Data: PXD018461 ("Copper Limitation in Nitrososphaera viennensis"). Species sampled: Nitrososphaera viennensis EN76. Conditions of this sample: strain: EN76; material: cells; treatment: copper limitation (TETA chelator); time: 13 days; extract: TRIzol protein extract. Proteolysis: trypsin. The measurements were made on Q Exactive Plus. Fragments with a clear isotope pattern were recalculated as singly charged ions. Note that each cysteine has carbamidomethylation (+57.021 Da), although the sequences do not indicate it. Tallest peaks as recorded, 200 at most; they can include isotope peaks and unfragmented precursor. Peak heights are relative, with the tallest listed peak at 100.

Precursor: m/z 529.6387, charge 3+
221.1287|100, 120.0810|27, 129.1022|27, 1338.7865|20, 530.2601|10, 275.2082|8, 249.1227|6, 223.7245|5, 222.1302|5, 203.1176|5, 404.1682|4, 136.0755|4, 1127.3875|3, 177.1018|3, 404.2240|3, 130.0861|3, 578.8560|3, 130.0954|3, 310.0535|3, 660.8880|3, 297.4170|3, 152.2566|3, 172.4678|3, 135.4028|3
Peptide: TFGTSVVDRVHLKK (tentative, 60%)
Precursor neutral mass: 1585.894 Da
Identified fragments: a2 at 221.13; immonium F at 120.08; y1-H2O at 129.10; y12 at 1338.79; y2 at 275.21; b2 at 249.12; a2+i at 222.13; y1-NH3 at 130.09; y12-H2O(2+) at 660.89